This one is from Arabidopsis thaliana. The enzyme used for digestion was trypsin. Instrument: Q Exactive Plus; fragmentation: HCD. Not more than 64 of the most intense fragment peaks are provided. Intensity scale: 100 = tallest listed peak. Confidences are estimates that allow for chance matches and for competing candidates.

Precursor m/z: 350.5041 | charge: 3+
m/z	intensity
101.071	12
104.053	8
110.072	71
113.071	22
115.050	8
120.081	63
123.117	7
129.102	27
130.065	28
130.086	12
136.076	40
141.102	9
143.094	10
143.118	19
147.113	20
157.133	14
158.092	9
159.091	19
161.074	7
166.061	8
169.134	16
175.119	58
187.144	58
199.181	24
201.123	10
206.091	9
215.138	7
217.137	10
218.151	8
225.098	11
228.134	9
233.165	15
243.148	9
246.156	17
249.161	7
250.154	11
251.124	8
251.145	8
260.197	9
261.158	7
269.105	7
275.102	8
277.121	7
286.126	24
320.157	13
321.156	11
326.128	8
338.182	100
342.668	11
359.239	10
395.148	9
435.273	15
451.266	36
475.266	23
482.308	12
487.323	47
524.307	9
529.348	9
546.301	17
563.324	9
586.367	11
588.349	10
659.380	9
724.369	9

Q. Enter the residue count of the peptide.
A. Peptide length = 8 residues.

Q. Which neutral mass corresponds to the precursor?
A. Computed: 1048.490 Da. Method: (m/z − 1.00728) × 3.

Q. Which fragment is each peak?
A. 175.119 is y1, 338.182 is y2, 451.266 is y3, 326.128 is b3, 158.092 is y1-NH3, 321.156 is y2-NH3, 395.148 is b4-H2O, 161.074 is a2, 104.053 is M immonium, 110.072 is H immonium, 136.076 is Y immonium, 159.091 is W immonium

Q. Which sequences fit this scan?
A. GMHSWLYR (prob. 95%)

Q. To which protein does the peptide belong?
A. Probable mitochondrial-processing peptidase subunit alpha-1, mitochondrial (MPPalpha1, Q9ZU25), residues 349 to 356; it is shared, with other genes numbering 2.

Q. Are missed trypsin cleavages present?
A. It has none.

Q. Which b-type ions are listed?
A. b3.